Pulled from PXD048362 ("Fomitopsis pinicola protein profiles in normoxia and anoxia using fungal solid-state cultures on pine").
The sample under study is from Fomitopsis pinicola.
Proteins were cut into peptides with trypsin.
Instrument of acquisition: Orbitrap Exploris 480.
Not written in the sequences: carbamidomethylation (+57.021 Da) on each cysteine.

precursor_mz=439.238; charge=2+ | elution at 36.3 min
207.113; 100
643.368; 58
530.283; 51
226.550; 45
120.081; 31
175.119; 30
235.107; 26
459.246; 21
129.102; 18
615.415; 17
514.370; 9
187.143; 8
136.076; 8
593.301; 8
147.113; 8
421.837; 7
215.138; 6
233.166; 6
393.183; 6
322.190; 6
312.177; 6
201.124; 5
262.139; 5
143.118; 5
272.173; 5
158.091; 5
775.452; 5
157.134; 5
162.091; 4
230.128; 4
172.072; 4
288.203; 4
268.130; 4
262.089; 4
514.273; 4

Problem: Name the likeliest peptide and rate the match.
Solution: SFLAFHR, 99%

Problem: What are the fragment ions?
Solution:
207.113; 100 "a2"
643.368; 58 "y5"
530.283; 51 "y4"
226.550; 45 "n/a"
120.081; 31 "imm. F"
175.119; 30 "y1"
235.107; 26 "b2"
459.246; 21 "y3"
129.102; 18 "n/a"
615.415; 17 "n/a"
514.370; 9 "n/a"
187.143; 8 "n/a"
136.076; 8 "n/a"
593.301; 8 "n/a"
147.113; 8 "n/a"
421.837; 7 "n/a"
215.138; 6 "n/a"
233.166; 6 "n/a"
393.183; 6 "n/a"
322.190; 6 "y5++"
312.177; 6 "y2"
201.124; 5 "n/a"
262.139; 5 "n/a"
143.118; 5 "n/a"
272.173; 5 "n/a"
158.091; 5 "y1-NH3"
775.452; 5 "n/a"
157.134; 5 "n/a"
162.091; 4 "n/a"
230.128; 4 "n/a"
172.072; 4 "n/a"
288.203; 4 "n/a"
268.130; 4 "n/a"
262.089; 4 "n/a"
514.273; 4 "n/a"